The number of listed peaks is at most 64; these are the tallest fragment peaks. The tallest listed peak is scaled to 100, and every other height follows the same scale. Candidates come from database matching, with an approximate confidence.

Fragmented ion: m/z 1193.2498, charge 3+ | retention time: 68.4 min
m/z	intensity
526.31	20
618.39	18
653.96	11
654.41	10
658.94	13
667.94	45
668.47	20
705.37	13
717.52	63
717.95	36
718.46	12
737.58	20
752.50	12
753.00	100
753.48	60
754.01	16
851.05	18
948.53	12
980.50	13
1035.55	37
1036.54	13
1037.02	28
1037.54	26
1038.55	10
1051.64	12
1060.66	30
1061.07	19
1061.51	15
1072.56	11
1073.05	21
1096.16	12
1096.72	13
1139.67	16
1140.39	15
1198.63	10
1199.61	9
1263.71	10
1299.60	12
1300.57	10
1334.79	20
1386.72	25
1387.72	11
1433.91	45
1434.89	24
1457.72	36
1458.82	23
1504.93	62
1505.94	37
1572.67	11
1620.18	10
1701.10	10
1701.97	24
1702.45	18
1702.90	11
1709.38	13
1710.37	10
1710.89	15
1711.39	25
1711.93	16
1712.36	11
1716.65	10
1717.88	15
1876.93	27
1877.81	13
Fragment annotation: y5 705.37, y7 948.53, y8 1035.55, y9 1198.63, y10 1299.60, y11 1386.72, y12 1457.72, y13 1572.67, y15 1716.65, y16 1876.93, y18^2 1037.02, y19^2 1072.56, y23^2 1263.71, b1 737.58, b4^2 526.31, b6^2 618.39, b7^2 667.94, b8 1433.91, b8^2 717.52, b9 1504.93, b9^2 753.00, b11 1701.10, b11^2 851.05, b15^2 1060.66, b16^2 1096.16, b17^2 1139.67, b26^2 1701.97, b4 or b15-H2O^2 1051.64, b7 or y24-H2O^2 1334.79, y8 iso1 1036.54, y9 iso1 1199.61, y10 iso1 1300.57, y11 iso1 1387.72, b8 iso1 1434.89, y12 iso1 1458.82, b9 iso1 1505.94, y16 iso1 1877.81
Match: (tmtpro)-K(tmtpro)GPC(cam)PSVVAPVC(cam)GSDASTYSNEC(cam)ELQR picked at isotope +1 0.90
Mods: a TMTpro tag on the N-terminus, a TMTpro tag on K1, carbamidomethylation on C4, carbamidomethylation on C12 and carbamidomethylation on C23 | Chemical formula: C137[13C]14H244N38[15N]4O51S3 | Share of listed intensity explained: 66% | Bonds covered: 17 of 26 | Species: Macaca mulatta | Precursor neutral mass: 3576.728 Da (M+1 peak)

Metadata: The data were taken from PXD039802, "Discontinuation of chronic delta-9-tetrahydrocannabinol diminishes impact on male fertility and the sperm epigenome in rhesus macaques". The biological source of the sample is Macaca mulatta. The sample: run type: fraction series; material: seminal fluid; mixed conditions: pre-THC, moderate THC, heavy THC and post-discontinuation samples plus pooled reference. Cleaved with trypsin. The data come from Orbitrap Fusion. Fragment masses are of low resolution, good to about 0.5 m/z.